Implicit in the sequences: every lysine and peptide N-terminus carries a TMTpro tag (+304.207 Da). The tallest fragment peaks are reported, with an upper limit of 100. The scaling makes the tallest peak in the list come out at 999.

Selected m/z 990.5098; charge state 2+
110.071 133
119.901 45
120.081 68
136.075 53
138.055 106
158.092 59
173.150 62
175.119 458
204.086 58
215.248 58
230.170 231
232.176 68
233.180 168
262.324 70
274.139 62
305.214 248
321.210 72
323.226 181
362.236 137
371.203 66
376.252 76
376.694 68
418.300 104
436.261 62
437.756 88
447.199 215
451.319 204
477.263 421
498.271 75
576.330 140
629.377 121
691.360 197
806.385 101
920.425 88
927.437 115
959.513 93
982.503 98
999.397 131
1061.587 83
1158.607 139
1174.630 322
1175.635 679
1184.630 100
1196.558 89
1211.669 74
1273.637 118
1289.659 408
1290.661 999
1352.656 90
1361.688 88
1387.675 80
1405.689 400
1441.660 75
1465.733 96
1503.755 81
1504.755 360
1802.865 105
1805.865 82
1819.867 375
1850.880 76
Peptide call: GDVN[+0.9840]DNFQGVLQNVR
Reliability: firm
Mods: deamidation on N4
Formula: C78[13C]7H135N23[15N]2O29
Mass error: +0.9 ppm
Backbone bonds with an ion: 8 of 14
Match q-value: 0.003
Order taken from the database: F7-V10, L11-V14
Fragment matches: y1 175.119, y5 629.377, y10 1174.630, y11 1289.659, y13 1503.755, b1 362.236, b2 477.263, b3 576.330, b4 691.360, b5 806.385, b6 920.425, y1-17 158.092, y3-17 371.203, int NFQG 447.199, imm. F 120.081, intact tag 305.214

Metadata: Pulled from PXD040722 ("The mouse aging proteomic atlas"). The sample under study is from Mus musculus. For digestion, trypsin was used. Recorded on Orbitrap Fusion Lumos.